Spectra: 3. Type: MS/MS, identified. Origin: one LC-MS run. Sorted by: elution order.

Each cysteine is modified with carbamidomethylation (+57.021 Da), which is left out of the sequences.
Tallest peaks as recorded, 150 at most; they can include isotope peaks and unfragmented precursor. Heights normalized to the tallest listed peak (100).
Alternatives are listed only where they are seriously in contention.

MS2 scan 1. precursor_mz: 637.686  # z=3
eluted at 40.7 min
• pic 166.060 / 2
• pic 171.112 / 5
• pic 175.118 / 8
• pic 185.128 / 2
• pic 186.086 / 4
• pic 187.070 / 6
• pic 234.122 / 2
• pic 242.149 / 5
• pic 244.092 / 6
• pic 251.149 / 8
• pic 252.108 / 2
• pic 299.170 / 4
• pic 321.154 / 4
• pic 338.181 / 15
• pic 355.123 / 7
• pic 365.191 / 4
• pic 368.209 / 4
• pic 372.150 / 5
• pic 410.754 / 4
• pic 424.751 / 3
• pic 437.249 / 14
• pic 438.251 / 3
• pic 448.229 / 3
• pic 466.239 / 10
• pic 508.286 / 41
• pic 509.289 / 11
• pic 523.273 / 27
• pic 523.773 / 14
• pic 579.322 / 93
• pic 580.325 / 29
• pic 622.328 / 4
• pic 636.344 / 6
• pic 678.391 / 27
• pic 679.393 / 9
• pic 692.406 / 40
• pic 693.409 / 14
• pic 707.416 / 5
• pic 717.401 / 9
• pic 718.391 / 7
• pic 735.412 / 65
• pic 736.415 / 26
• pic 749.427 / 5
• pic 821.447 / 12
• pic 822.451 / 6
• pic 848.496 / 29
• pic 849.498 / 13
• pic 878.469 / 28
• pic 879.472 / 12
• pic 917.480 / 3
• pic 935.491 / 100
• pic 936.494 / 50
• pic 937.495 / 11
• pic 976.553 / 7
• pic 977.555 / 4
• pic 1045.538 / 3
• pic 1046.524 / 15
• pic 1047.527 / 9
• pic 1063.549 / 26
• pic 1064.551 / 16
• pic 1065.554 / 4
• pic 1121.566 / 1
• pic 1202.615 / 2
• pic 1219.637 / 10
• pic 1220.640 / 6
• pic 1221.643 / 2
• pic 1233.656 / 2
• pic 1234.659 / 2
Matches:
  IHNTLVGIQGGEIAAVYR, 99%
Modifications: none
Monoisotopic mass: 1910.0374 Da
Intensity explained: 97%
Stretches of unproven order: I1-H2, I13-A14
What each peak is:
935.491  y9
579.322  b5
735.412  b7
936.494  y9 iso1
508.286  y4
692.406  y6
580.325  b5 iso1
848.496  b8
878.469  y8
523.273  y10-H2O^2
678.391  b6
736.415  b7 iso1
1063.549  y10
1064.551  y10 iso1
1046.524  y10-NH3
338.181  y2
693.409  y6 iso1
523.773  y10-H2O^2 iso1
437.249  y3
849.498  b8 iso1
821.447  y7
879.472  y8 iso1
937.495  y9 iso2
509.289  y4 iso1
1219.637  b12
466.239  b4
1047.527  y10-NH3 iso1
679.393  b6 iso1
717.401  b7-H2O
251.149  b2
175.118  y1
718.391  b7-NH3
976.553  b9
1220.640  b12 iso1
187.070  internal-GE
244.092  internal-GGE
822.451  y7 iso1
707.416  a7
372.150  internal-QGGE
242.149  internal-IQ
171.112  internal-GI
368.209  b7^2
299.170  internal-GIQ
365.191  b3
321.154  y2-NH3
977.555  b9 iso1
1065.554  y10 iso2
186.086  internal-QG
424.751  b8^2
438.251  y3 iso1
1045.538  y10-H2O
448.229  b4-H2O
917.480  y9-H2O
1233.656  y12
252.108  internal-HN
1202.615  b12-NH3
185.128  internal-IA
1221.643  b12 iso2
1234.659  y12 iso1

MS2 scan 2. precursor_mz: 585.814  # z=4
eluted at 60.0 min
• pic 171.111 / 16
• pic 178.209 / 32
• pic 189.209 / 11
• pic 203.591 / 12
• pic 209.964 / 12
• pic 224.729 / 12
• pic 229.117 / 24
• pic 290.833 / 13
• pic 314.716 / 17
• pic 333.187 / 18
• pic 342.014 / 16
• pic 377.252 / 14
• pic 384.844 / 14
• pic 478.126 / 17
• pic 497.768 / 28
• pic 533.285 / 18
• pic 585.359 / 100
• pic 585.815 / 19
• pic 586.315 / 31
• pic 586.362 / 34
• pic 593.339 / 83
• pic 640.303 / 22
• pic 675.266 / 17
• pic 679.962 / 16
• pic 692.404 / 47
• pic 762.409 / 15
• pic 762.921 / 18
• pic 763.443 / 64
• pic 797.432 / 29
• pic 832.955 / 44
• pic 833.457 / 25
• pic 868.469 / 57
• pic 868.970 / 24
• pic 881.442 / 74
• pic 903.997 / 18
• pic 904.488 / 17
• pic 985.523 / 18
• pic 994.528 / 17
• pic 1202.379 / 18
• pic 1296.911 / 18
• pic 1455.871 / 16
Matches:
  VEAAYAAAAESALHLEDILARR, 90%
Modifications: none
Monoisotopic mass: 2339.2234 Da
Intensity explained: 25%
Stretches of unproven order: V1-E2, A9-D17, I18-R22
What each peak is:
868.469  y16^2
832.955  y15^2
797.432  y14^2
833.457  y15^2 iso1
229.117  b2
868.970  y16^2 iso1
585.815  parent^4
985.523  y18^2
903.997  y17^2
314.716  y5^2
Probable second peptide in the scan: VGRPDDIAGIAVFLASR, 3+, precursor 586.33. Ions: y3 333.187, y5 593.339, b6 640.303, y6 692.404, y7 763.443, b9 881.442, b10 994.528

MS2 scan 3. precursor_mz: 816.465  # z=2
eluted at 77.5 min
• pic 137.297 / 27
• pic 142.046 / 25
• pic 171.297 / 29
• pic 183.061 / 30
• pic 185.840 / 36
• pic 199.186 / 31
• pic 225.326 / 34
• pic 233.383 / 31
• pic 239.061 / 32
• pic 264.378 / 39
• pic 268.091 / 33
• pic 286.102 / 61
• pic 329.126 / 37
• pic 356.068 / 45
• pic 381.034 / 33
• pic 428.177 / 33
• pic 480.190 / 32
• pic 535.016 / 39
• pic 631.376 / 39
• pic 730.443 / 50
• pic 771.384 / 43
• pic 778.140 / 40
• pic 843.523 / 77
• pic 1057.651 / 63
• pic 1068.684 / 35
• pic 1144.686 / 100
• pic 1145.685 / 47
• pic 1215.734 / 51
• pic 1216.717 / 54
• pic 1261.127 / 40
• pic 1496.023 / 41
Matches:
  DTSLASTILVTELLR, 90%
Modifications: none
Monoisotopic mass: 1630.9142 Da
Intensity explained: 41%
Stretches of unproven order: D1-L4, T7-I8, T11-R15
What each peak is:
1144.686  y10
843.523  y7
1057.651  y9
286.102  b3-H2O
1215.734  y11
730.443  y6
1145.685  y10 iso1
771.384  b8-H2O
631.376  y5

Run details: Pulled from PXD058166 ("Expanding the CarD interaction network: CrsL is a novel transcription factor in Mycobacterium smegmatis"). This one is from Mycolicibacterium smegmatis. Peptides were produced with trypsin as the protease. How were the spectra acquired? On Orbitrap Fusion Lumos, using HCD.